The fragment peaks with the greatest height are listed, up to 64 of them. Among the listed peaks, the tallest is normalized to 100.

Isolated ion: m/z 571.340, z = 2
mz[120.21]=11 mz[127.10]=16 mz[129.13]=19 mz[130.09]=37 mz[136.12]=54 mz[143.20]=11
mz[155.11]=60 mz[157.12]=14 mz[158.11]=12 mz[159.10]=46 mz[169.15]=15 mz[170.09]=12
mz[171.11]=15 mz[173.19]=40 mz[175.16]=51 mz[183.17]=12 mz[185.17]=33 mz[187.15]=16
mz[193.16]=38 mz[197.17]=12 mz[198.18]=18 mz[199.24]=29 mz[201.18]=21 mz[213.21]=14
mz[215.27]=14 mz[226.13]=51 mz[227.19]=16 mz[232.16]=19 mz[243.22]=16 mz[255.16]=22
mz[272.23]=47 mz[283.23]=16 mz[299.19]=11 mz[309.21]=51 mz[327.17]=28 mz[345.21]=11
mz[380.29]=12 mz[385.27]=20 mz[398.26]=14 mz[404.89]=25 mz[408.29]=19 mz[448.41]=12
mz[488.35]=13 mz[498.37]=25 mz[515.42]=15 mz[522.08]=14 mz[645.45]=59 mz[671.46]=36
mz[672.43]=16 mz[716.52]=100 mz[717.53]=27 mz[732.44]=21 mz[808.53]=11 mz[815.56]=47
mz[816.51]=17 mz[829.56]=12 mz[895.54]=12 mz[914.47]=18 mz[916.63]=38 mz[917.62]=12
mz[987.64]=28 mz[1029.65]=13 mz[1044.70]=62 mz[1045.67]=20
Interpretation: PGATVAFLIPR
Certainty: 0.99
Mods: none | Observed mass: 1140.665 Da | Residues the ladder does not order: none
Ion assignments: 716.52 is y6 | 1044.70 is y10 | 155.11 is b2 | 645.45 is y5 | 226.13 is b3 | 309.21 is b4-H2O | 175.16 is y1 | 815.56 is y7 | 272.23 is y2 | 916.63 is y8 | 327.17 is b4 | 987.64 is y9 | 717.53 is y6 M+1 | 498.37 is y4 | 255.16 is y2-NH3 | 385.27 is y3 | 1045.67 is y10 M+1 | 408.29 is b5-H2O or y7++ | 198.18 is a3 | 816.51 is y7 M+1 | 127.10 is a2 | 157.12 is y1-H2O | 398.26 is a5 | 917.62 is y8 M+1 | 299.19 is a4 | 120.21 is imm. F

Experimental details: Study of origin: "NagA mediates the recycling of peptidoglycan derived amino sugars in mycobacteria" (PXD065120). The sample derives from Mycolicibacterium smegmatis. Sample details: material: whole cells; medium: Middlebrook 7H9; time: mid-exponential phase (OD600 0.8); genotype: wild type. Digestion of the proteins employed trypsin. The experiment used Orbitrap Fusion as its mass spectrometer. MS2 resolution: low (0.5 m/z tolerance).